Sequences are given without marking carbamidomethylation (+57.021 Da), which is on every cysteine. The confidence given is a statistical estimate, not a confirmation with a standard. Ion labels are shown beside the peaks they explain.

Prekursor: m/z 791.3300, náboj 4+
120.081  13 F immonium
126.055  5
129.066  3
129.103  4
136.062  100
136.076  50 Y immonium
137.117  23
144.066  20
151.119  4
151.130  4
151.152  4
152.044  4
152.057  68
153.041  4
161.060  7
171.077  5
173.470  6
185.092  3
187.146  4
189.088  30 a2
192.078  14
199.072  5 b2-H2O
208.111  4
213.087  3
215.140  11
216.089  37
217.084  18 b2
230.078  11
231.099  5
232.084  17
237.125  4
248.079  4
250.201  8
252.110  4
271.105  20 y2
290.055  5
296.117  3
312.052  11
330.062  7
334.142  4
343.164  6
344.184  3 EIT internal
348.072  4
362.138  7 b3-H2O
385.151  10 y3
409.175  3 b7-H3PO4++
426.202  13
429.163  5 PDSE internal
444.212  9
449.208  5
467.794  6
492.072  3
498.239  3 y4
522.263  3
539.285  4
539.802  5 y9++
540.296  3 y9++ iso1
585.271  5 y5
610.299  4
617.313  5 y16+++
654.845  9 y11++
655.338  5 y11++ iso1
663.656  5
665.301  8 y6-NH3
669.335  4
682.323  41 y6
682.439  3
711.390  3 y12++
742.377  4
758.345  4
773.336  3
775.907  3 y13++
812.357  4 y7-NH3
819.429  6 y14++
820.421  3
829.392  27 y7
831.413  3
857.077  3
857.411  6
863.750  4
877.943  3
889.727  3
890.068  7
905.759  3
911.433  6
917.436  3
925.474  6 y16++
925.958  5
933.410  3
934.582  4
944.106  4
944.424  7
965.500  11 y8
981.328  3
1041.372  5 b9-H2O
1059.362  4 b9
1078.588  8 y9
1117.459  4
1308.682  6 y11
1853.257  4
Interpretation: DTYSDR[Label:13C(6)15N(4)]S[Phospho]GSSS[Phospho]PDSEITELK[Label:13C(6)15N(2)]FPSINHD (outside chance); DTYS[Phospho]DR[Label:13C(6)15N(4)]SGSSS[Phospho]PDSEITELK[Label:13C(6)15N(2)]FPSINHD (outside chance); DTYSDR[Label:13C(6)15N(4)]SGS[Phospho]SS[Phospho]PDSEITELK[Label:13C(6)15N(2)]FPSINHD (outside chance); DTYSDR[Label:13C(6)15N(4)]S[Phospho]GS[Phospho]SSPDSEITELK[Label:13C(6)15N(2)]FPSINHD (outside chance)
The fragments leave the site open.

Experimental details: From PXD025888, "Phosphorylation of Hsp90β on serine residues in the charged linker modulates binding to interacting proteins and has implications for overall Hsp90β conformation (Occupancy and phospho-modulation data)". The material is from Homo sapiens. Instrument: Orbitrap Fusion.